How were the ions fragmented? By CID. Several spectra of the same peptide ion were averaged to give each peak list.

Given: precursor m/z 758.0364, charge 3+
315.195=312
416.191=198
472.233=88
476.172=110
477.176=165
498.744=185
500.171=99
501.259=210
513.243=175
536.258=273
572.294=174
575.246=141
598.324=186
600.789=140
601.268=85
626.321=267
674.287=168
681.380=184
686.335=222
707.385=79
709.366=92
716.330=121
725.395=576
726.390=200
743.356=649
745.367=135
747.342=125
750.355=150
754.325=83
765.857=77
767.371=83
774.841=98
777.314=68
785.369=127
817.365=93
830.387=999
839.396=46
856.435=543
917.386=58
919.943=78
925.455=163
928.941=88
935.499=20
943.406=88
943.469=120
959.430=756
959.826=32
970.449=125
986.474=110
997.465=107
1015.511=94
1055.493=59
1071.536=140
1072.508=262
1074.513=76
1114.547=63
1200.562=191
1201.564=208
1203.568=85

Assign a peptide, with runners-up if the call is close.
MGINPIVMSAGELESGNAGEPAK [very strong]

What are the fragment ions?
ion	m/z
y3	315.195
b4	416.191
y5	501.259
b5	513.243
y6	572.294
a6	598.324
y12++	601.268
b6	626.321
y7	686.335
b7-H2O	707.385
b7	725.395
b7 isotope	726.390
y8	743.356
y9	830.387
b8-NH3	839.396
b8	856.435
y19-H2O++	919.943
b9-H2O	925.455
y19++	928.941
b9	943.469
y10	959.430
b10-NH3	997.465
y11-NH3	1055.493
b11	1071.536
y11	1072.508
b12	1200.562
y12	1201.564

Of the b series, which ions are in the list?
b4, b5, b6, b7, b8, b9, b11 and b12.

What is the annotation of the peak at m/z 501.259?
The signal at m/z 501.259 is annotated y5: the last 5 residues (GEPAK), charge 1+.